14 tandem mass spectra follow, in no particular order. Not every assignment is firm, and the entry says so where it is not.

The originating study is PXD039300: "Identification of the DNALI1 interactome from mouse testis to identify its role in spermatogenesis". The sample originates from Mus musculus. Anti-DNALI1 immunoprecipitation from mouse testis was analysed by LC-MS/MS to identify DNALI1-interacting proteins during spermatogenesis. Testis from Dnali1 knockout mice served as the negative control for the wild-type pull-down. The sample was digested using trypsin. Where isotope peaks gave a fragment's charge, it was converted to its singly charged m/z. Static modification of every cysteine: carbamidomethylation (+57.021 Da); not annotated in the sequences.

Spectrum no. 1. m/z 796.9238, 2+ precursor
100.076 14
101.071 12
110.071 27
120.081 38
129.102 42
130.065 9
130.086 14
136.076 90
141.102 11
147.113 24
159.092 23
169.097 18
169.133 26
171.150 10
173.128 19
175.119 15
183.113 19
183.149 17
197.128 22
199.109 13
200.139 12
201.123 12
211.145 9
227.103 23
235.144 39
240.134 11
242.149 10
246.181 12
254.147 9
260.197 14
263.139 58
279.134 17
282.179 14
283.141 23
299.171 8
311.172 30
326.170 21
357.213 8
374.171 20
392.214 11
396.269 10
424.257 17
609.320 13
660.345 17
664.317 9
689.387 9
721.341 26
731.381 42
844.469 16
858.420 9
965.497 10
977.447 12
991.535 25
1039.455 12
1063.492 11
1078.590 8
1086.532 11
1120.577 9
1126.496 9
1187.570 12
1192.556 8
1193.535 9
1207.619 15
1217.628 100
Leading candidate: VYIPEFIAANQTAR (confidence 99%)
Calculated monoisotopic mass: 1591.8358 Da | Organism: Mus musculus | Residues whose order the peaks leave open: V1-Y2, A9-A13
Labelled peaks: 101.071 is Imm-Q, 120.081 is Imm-F, 136.076 is Imm-Y, 175.119 is y1, 235.144 is a2, 263.139 is b2, 374.171 is int PEF, 609.320 is y11^2+, 660.345 is y6, 731.381 is y7, 844.469 is y8, 991.535 is y9, 1120.577 is y10, 1217.628 is y11

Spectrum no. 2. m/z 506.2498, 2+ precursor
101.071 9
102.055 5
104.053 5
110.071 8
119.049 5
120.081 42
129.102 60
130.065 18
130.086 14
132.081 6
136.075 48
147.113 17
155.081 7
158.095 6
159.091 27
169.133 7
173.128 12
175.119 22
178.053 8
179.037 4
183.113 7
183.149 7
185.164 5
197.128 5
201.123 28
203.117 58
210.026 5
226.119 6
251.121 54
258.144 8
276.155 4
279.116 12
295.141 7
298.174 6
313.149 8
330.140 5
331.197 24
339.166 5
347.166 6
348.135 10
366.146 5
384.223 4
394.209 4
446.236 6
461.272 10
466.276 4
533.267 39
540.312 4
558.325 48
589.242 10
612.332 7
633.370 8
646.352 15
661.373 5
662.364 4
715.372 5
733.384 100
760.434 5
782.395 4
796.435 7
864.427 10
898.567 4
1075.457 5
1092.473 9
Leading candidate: FMSLSVGDR (confidence 75%)
Labelled peaks: 104.053 is Imm-M, 120.081 is Imm-F, 158.095 is y1-NH3, 175.119 is y1, 251.121 is a2, 279.116 is b2, 330.140 is y3-NH3, 347.166 is y3, 348.135 is b3-H2O, 366.146 is b3, 446.236 is y4, 533.267 is y5, 646.352 is y6, 715.372 is y7-H2O, 733.384 is y7, 864.427 is y8

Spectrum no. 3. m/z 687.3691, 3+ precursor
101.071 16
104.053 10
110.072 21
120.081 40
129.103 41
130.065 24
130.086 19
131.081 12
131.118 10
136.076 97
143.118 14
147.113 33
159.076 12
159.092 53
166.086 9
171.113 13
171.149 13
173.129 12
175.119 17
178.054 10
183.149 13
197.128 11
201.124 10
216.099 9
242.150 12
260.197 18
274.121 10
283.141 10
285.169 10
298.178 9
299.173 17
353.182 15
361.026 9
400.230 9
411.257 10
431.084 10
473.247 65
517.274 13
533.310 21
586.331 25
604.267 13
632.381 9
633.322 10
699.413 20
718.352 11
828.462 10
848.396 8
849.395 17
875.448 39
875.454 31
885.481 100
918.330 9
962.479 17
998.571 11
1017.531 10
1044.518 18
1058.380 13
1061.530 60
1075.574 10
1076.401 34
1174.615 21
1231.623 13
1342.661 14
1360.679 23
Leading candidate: QRPGHGLEWIGEILPGSGR selected as M+1 (confidence 99%)
Calculated monoisotopic mass: 2058.0759 Da | Organism: Mus musculus | Residues whose order the peaks leave open: Q1-R2, P3-G6, L7-E8, P15-G18
Labelled peaks: 101.071 is a1, 110.072 is Imm-H, 143.118 is int GL-CO, 159.092 is Imm-W, 171.113 is int GL, 175.119 is y1, 285.169 is b2, 473.247 is y5, 586.331 is y6, 633.322 is b6, 699.413 is y7, 828.462 is y8, 875.448 is b8, 885.481 is y9, 998.571 is y10, 1061.530 is b9, 1174.615 is b10, 1342.661 is b12-H2O, 1360.679 is b12

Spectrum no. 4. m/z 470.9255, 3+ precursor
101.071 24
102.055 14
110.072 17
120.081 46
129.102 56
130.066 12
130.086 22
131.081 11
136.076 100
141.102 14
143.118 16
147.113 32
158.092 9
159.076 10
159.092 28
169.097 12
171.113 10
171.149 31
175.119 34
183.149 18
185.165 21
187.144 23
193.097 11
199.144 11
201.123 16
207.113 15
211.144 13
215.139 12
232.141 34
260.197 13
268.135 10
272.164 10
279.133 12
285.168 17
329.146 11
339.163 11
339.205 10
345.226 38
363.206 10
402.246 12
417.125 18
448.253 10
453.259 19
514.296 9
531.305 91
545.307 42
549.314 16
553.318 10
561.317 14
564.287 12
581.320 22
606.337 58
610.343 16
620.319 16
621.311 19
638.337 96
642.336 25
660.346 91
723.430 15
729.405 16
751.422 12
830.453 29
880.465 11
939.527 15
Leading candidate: QR(me)PGQGLEWIGR (confidence 25%)
Labelled peaks: 101.071 is a1, 102.055 is Imm-E, 143.118 is int GL-CO, 158.092 is y1-NH3, 159.092 is Imm-W, 171.113 is int GL, 175.119 is y1, 232.141 is y2, 345.226 is y3, 453.259 is b4, 531.305 is y4, 553.318 is a5, 564.287 is b5-NH3, 581.320 is b5, 610.343 is a6, 621.311 is b6-NH3, 638.337 is b6, 642.336 is y5-H2O, 660.346 is y5, 723.430 is a7, 751.422 is b7, 830.453 is y7, 880.465 is b8

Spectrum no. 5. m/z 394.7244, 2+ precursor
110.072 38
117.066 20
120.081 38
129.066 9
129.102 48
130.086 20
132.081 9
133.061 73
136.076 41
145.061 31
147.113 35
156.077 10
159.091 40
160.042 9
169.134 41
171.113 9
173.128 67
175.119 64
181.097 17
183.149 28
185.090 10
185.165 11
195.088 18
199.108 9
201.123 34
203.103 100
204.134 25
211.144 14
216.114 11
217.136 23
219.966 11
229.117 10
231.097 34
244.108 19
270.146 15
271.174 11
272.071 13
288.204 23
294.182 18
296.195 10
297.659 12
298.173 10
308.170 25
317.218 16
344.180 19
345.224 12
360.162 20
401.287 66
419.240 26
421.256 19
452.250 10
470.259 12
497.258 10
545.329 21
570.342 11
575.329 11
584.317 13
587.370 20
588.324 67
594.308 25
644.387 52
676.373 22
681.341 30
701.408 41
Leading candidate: unidentified

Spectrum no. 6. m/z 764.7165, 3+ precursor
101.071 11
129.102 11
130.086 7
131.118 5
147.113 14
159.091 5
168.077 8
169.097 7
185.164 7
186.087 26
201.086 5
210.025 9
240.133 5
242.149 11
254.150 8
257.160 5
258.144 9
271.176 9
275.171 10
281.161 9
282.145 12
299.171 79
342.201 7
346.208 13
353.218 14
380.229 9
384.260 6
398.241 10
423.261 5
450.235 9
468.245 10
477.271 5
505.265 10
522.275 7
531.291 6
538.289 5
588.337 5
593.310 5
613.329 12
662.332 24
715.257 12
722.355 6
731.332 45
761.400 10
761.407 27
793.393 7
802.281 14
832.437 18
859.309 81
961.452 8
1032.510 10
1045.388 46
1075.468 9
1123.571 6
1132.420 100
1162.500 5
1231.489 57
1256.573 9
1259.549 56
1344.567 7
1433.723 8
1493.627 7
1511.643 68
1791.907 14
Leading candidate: ASQDVSTAVAW(ox)YQQKPGQSPK (confidence 30%) or TVGFSASAQGTRGHSSSAQATVGK (confidence 10%)
Labelled peaks for the first candidate: 101.071 is Imm-Q, 129.102 is y1-H2O, 130.086 is y1-NH3, 147.113 is y1, 159.091 is Imm-W, 613.329 is y6, 1433.723 is y12, 1791.907 is y16

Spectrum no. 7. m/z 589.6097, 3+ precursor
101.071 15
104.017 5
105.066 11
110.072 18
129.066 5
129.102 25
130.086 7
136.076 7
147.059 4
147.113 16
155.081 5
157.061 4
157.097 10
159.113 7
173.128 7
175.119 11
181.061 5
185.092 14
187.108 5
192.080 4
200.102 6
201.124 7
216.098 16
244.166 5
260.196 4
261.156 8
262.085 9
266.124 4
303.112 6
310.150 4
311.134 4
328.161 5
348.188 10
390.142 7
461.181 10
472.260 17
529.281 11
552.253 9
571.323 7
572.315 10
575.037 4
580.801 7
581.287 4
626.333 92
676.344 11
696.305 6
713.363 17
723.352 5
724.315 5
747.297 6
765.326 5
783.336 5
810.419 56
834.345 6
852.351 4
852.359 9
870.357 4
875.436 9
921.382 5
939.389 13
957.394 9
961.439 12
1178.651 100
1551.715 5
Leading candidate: SQAGHAGSSSSPSPGPPMK (confidence 99%)
Calculated monoisotopic mass: 1765.8053 Da | Organism: Mus musculus | Residues whose order the peaks leave open: S1-Q2, A3-A6, G7-S8, P16-M18
Labelled peaks: 101.071 is Imm-Q, 110.072 is Imm-H, 129.066 is int AG, 129.102 is y1-H2O, 130.086 is y1-NH3, 147.113 is y1, 155.081 is int PG, 157.097 is int SP-CO, 185.092 is int SP, 200.102 is int QA, 216.098 is b2, 266.124 is int AGH, 472.260 is y4, 529.281 is y5, 552.253 is b6, 626.333 is y6, 696.305 is b8, 713.363 is y7, 765.326 is b9-H2O, 783.336 is b9, 810.419 is y8, 852.359 is b10-H2O, 939.389 is b11-H2O, 957.394 is b11, 1551.715 is y17

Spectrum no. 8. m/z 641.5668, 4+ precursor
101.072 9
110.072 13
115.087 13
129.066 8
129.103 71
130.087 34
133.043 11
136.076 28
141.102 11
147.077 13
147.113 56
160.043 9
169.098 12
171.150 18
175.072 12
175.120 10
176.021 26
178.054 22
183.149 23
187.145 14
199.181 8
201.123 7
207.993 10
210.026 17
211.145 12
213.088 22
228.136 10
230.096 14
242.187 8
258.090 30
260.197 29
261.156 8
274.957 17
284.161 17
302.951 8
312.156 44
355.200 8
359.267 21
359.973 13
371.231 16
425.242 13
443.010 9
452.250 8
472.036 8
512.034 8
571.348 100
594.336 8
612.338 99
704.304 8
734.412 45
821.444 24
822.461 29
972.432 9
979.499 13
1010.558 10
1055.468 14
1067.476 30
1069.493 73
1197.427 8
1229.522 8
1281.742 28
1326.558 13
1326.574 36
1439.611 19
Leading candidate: KLEPSGPISTINPCPPCKE(me)CHK (confidence 65%) or KLEPSGPISTINPCPPCK(me)ECHK (confidence 25%)
Labelled peaks for the first candidate: 110.072 is Imm-H, 129.103 is y1-H2O, 130.087 is y1-NH3, 133.043 is Imm-C(cam), 147.113 is y1, 242.187 is b2, 355.200 is b7^2+, 371.231 is b3, 452.250 is int PSGPI, 594.336 is b6-H2O, 612.338 is b6, 822.461 is b8, 972.432 is y7, 1010.558 is b10, 1069.493 is y8, 1229.522 is y9, 1326.574 is y10

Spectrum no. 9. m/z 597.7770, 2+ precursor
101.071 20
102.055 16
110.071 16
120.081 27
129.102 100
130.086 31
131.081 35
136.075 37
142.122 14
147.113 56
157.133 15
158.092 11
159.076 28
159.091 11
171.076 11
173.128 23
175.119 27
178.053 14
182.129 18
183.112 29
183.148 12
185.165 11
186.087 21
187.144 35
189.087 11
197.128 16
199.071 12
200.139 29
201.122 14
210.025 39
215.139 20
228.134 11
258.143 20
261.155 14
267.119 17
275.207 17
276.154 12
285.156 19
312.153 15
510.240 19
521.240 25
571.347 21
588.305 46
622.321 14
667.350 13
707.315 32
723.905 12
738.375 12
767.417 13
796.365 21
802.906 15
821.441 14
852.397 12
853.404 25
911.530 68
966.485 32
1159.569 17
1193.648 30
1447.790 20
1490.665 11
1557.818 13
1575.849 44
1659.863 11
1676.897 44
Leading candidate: SADTLWNMQ(deam)K (confidence 90%) or SADTLWN(deam)MQK (confidence 10%)
Calculated monoisotopic mass: 1193.5387 Da | Organism: Mus musculus | Residues whose order the peaks leave open: S1-A2, D3-L5, N7-M8
Labelled peaks for the first candidate: 129.102 is y1-H2O, 130.086 is y1-NH3, 131.081 is a2, 147.113 is y1, 159.076 is b2, 159.091 is Imm-W, 258.143 is y2-H2O, 276.154 is y2, 521.240 is y4, 707.315 is y5

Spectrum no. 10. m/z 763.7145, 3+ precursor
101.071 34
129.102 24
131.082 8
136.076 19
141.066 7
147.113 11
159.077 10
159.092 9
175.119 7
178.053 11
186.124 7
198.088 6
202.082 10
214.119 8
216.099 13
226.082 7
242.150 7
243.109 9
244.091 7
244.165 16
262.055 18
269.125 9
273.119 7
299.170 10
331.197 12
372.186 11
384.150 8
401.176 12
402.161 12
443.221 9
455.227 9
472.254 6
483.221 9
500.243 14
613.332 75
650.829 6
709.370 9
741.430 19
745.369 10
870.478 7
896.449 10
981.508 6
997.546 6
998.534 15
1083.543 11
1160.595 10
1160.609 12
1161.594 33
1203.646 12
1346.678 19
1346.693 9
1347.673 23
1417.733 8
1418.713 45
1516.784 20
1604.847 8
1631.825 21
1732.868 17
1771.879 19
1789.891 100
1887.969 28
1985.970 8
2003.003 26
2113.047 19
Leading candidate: ASQNVGTNVAWYQQ(deam)KPGQSPK (confidence 95%)
Calculated monoisotopic mass: 2288.1186 Da | Residues whose order the peaks leave open: A1-S2, N8-V9, P16-Q18
Labelled peaks: 101.071 is Imm-Q, 129.102 is y1-H2O, 131.082 is a2, 136.076 is Imm-Y, 141.066 is b2-H2O, 147.113 is y1, 159.077 is b2, 159.092 is Imm-W, 186.124 is int NV-CO, 198.088 is int SQ-H2O, 214.119 is int NV, 216.099 is int SQ, 243.109 is int QN, 244.165 is y2, 269.125 is b3-H2O, 273.119 is int GTN, 331.197 is y3, 372.186 is int NVGT, 384.150 is b4-NH3, 401.176 is b4, 472.254 is a5, 483.221 is b5-NH3, 500.243 is b5, 613.332 is y6, 741.430 is y7, 870.478 is y8, 981.508 is y9-NH3, 998.534 is y9, 1161.594 is y10, 1347.673 is y11, 1418.713 is y12, 1631.825 is y14, 1732.868 is y15, 1771.879 is y16-H2O, 1789.891 is y16, 1985.970 is y18-NH3, 2003.003 is y18, 2113.047 is y19-H2O

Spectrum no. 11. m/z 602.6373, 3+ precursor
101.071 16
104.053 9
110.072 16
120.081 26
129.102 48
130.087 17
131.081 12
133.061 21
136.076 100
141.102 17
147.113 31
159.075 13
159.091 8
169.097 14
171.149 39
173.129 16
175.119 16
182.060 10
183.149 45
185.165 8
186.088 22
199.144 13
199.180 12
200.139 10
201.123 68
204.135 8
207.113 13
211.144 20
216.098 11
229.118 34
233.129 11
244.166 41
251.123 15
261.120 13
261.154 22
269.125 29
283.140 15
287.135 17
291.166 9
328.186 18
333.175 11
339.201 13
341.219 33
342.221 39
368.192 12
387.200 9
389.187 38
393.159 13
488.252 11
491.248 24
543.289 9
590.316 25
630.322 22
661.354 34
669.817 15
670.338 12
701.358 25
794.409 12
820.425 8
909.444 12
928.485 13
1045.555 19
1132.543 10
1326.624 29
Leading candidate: DIVMSQSPSSLAVSAGEK (confidence 90%)
Calculated monoisotopic mass: 1804.8877 Da | Organism: Mus musculus | Residues whose order the peaks leave open: D1-I2, M4-S7, P8-L11, S14-A15, G16-E17
Labelled peaks: 101.071 is Imm-Q, 104.053 is Imm-M, 129.102 is y1-H2O, 130.087 is y1-NH3, 147.113 is y1, 201.123 is a2, 216.098 is int SAG, 229.118 is b2, 328.186 is b3, 333.175 is y3, 491.248 is y5, 590.316 is y6, 661.354 is y7, 1045.555 is y11

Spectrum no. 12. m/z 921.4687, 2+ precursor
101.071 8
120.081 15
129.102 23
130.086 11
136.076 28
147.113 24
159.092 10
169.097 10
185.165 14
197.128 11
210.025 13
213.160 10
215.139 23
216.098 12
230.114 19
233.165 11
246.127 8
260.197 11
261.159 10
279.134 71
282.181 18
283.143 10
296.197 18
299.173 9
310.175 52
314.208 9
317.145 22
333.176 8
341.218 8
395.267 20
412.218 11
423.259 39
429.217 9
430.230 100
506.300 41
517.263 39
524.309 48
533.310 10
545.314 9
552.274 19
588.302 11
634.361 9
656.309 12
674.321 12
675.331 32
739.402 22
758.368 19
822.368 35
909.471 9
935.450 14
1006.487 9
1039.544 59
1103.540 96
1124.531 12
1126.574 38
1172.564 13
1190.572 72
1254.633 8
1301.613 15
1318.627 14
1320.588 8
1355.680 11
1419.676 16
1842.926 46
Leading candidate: D(-h2o)IVLTQSPAIM(ox)SASPGEK (confidence 85%)
Calculated monoisotopic mass: 1840.9241 Da | Residues whose order the peaks leave open: D1-V3, G16-E17
Labelled peaks: 101.071 is Imm-Q, 129.102 is y1-H2O, 130.086 is y1-NH3, 147.113 is y1, 169.097 is int PA, 185.165 is int IV-CO, 197.128 is int LT-H2O, 213.160 is int IV, 215.139 is int LT, 216.098 is int QS, 230.114 is int TQ, 282.181 is a3, 296.197 is int VLT-H2O, 310.175 is b3, 314.208 is int VLT, 317.145 is int TQS, 333.176 is y3, 395.267 is a4, 412.218 is y4-H2O, 423.259 is b4, 429.217 is int PAIM(ox), 430.230 is y4, 506.300 is b5-H2O, 517.263 is y5, 524.309 is b5, 552.274 is y11^2+, 588.302 is y6, 634.361 is b6-H2O, 675.331 is y7, 739.402 is b7, 758.368 is y15-NH3^2+, 822.368 is y8, 935.450 is y9, 1006.487 is y10, 1039.544 is y11-CH4SO, 1103.540 is y11, 1126.574 is y12-CH4SO, 1172.564 is y12-H2O, 1190.572 is y12, 1254.633 is b12, 1301.613 is y13-NH3, 1318.627 is y13, 1355.680 is y14-CH4SO, 1419.676 is y14

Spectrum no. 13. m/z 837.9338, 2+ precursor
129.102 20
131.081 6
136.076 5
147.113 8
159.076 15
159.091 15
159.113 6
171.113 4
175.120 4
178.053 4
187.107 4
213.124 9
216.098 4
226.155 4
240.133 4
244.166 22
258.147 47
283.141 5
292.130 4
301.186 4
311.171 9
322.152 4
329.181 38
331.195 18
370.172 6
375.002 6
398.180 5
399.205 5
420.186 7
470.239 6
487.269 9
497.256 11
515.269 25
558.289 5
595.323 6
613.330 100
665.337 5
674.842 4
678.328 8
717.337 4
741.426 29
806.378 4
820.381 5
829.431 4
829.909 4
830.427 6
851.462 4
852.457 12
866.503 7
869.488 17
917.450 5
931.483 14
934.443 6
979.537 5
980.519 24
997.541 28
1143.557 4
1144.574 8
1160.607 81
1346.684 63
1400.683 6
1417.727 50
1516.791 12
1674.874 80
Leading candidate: TAVGWYQQKPGQSPK (confidence 75%)
Labelled peaks: 129.102 is y1-H2O, 136.076 is Imm-Y, 147.113 is y1, 159.091 is Imm-W, 171.113 is int AV, 216.098 is int QS, 226.155 is y2-H2O, 244.166 is y2, 283.141 is int PGQ, 292.130 is int YQ, 301.186 is a4, 311.171 is b4-H2O, 329.181 is b4, 331.195 is y3, 370.172 is int PGQS, 420.186 is int YQQ, 497.256 is b5-H2O, 595.323 is y6-H2O, 613.330 is y6, 665.337 is y11-NH3^2+, 678.328 is b6, 741.426 is y7, 806.378 is b7, 852.457 is y8-NH3, 869.488 is y8, 934.443 is b8, 979.537 is y9-H2O, 980.519 is y9-NH3, 997.541 is y9, 1160.607 is y10, 1346.684 is y11

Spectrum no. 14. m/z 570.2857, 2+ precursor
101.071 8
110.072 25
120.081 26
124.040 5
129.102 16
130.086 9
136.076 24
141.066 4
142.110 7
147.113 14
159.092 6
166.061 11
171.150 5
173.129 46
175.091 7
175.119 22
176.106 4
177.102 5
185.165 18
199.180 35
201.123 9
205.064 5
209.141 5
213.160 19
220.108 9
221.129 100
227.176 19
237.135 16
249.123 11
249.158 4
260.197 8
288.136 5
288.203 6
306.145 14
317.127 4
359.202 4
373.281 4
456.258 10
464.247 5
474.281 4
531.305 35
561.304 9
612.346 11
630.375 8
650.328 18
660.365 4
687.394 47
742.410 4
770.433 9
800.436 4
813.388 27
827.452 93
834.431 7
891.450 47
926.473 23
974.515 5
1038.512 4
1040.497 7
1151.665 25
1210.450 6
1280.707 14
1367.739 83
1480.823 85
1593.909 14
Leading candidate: TFGM(ox)GVGWIR (confidence 99%)
Calculated monoisotopic mass: 1138.5594 Da | Organism: Mus musculus | Residues whose order the peaks leave open: none
Labelled peaks: 120.081 is Imm-F, 159.092 is Imm-W, 175.119 is y1, 221.129 is a2, 249.123 is b2, 288.136 is b3-H2O, 288.203 is y2, 306.145 is b3, 456.258 is int VGWI, 474.281 is y3, 531.305 is y4, 630.375 is y5, 687.394 is y6, 770.433 is y7-CH4SO, 827.452 is y8-CH4SO, 834.431 is y7, 891.450 is y8, 974.515 is y9-CH4SO, 1038.512 is y9